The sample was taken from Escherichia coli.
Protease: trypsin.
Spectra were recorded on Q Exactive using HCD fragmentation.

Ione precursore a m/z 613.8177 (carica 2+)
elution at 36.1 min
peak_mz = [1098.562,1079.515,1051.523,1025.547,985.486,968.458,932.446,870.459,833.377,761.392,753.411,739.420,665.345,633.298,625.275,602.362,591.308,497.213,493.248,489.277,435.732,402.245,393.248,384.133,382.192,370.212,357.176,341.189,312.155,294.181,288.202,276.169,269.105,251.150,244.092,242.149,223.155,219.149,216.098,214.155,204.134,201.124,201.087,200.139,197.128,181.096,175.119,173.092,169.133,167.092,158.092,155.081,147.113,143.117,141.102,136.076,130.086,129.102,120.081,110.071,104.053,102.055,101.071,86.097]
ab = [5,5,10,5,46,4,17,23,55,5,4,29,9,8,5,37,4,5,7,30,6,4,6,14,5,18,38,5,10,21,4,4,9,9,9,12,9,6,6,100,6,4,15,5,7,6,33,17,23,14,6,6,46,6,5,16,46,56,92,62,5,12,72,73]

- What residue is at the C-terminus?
  R, arginine.

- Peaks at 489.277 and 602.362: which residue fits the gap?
  The gap amounts to 113.085; the matching residue is leucine or isoleucine (L/I) at residue mass 113.084.

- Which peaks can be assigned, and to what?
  {"175.119": "y1", "288.202": "y2", "402.245": "y3", "489.277": "y4", "602.362": "y5", "739.420": "y6", "370.212": "y6++", "870.459": "y7", "435.732": "y7++", "985.486": "y8", "493.248": "y8++", "1098.562": "y9", "242.149": "b2", "357.176": "b3", "625.275": "b5", "158.092": "y1-NH3", "968.458": "y8-NH3", "101.071": "a1", "214.155": "a2", "201.124": "IS internal", "223.155": "HI-CO internal", "251.150": "HI internal", "269.105": "MH internal", "382.192": "MHI internal", "384.133": "DMH internal", "497.213": "IDMH internal", "86.097": "Imm-L/I", "104.053": "Imm-M", "110.071": "Imm-H"}

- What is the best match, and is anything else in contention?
  (cam)-AIDMHISNLR
Est. probability: 90%

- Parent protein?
  Transcriptional regulatory protein CpxR (cpxR, P0AE89), residues 196 to 205.

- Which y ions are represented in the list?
  y1, y2, y3, y4, y5, y6, y7, y8 and y9.